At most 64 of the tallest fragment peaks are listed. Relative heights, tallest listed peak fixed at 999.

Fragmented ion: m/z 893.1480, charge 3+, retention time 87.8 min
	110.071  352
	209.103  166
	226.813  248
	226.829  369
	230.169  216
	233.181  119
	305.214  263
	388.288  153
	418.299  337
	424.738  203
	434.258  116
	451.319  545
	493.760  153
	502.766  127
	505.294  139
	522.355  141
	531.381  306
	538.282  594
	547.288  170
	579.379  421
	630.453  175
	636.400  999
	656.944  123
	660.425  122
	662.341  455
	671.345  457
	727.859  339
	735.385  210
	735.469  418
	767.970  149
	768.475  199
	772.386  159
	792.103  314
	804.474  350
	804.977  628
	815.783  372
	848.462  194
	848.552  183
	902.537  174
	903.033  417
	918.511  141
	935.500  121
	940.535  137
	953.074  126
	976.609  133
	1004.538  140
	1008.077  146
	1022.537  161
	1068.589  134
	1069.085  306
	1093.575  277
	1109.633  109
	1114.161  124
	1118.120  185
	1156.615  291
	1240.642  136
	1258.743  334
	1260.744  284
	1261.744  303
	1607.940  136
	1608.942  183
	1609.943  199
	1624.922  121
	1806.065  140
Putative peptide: [TMTpro]-VESDLSSAFTMASAGALVGGAK[TMTpro], high, 99%
PTMs: a TMTpro tag on the N-terminus and a TMTpro tag on K22 | Elemental formula: C104[13C]14H195N25[15N]4O38S | Theoretical neutral mass: 2676.4290 Da | Explained intensity: 26% | Bond coverage: 13 of 21 | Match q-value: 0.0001 | Protein's organism: Bdellovibrio bacteriovorus | Stretches of unproven order: V1-D4, T10-A14, G15-A16
Ion assignments:
636.400,y4
451.319,y1
579.379,y3
735.469,y5
1093.575,b8
305.214,whole tag
735.385,b4
848.462,b5
848.552,y6
1022.537,b7
522.355,y2
1240.642,b9
976.609,y8
935.500,b6

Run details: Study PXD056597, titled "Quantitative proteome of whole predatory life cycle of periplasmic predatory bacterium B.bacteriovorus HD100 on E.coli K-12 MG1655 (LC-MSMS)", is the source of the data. The biological source of the sample is Bdellovibrio bacteriovorus HD100. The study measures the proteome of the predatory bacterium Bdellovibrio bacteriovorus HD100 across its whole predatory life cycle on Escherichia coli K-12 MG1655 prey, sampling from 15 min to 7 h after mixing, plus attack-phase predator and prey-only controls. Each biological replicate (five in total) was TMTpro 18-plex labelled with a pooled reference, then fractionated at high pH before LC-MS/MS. Conditions of this sample: strain: HD100 and K-12 MG1655; material: cell pellet; genotype: wild type; medium: Ca/HEPES buffer. Peptides were generated by digestion with trypsin. MS used: Orbitrap Fusion Lumos.